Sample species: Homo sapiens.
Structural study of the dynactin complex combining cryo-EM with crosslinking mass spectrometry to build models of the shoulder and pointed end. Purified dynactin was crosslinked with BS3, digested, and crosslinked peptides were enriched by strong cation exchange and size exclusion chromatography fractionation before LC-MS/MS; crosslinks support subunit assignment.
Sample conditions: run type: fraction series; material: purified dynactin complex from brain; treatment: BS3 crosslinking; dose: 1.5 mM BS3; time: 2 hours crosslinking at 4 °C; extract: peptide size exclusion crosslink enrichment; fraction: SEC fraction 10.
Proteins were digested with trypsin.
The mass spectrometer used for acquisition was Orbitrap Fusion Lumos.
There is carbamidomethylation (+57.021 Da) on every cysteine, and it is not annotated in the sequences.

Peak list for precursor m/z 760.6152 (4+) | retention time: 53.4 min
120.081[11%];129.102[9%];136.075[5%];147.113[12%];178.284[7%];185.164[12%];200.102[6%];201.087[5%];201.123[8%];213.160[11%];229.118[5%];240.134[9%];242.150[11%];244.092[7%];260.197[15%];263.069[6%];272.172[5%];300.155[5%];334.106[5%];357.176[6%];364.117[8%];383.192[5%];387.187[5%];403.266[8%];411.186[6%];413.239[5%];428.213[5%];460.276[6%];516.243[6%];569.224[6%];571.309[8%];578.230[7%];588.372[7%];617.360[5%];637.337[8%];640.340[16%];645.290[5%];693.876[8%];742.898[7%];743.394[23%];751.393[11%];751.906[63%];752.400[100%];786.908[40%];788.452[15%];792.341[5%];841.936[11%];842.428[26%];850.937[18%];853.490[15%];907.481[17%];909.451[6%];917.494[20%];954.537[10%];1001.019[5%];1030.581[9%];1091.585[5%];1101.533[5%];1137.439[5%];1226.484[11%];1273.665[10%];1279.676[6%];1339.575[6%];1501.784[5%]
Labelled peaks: 147.113 y1 +K, 260.197 y2 +L, 460.276 y4 +AE, 588.372 y5 +K, 788.452 y7 +AE, 917.494 y8 +E, 1030.581 y9 +L, 1273.665 y11 +DQ, 637.337 y11(2+), 693.876 y12(2+) +I, 1501.784 y13 +D, 751.393 y13(2+), 786.908 y14(2+) +A, 850.937 y15(2+) +Q, 907.481 y16(2+) +L, 387.187 b3 +EKE, 792.341 b6 +FEE, 578.230 b9(2+) +TM(+15.99)D, 1226.484 b10 +A, 1339.575 b11 +L, 129.102 y1-H2O, 571.309 y10-NH3(2+), 841.936 y15-H2O(2+), 842.428 y15-NH3(2+), 240.134 b2-H2O, 516.243 b4-H2O, 645.290 b5-H2O, 1137.439 b9-H2O, 569.224 b9-H2O(2+), 200.102 QA internal, 201.087 EA internal, 201.123 DI-CO internal, 229.118 DI internal, 242.150 LQ internal, 244.092 DQ internal, 263.069 M(+15.99)D internal, 300.155 DAL internal, 334.106 M(+15.99)DA internal, 357.176 IDQ internal, 364.117 TM(+15.99)D internal, 428.213 DALQ internal, 120.081 immonium F
Likeliest peptide: EKEFEETM(+15.99)DALQADIDQLEAEKAELK
ID confidence: 99%
Molecular formula: C129H207N31O51S
Calculated mass: 3038.4278 Da
Precursor mass error: +1.3 ppm
Share of listed intensity explained: 55%
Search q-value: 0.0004
From protein: Dynactin subunit 1 (DCTN1, Q14203)
Taxon: Homo sapiens
Measured neutral mass: 3038.432 Da
Order not shown by the fragments: E1-E3, F4-E6, T7-D9, D16-Q17, A20-E21, A23-E24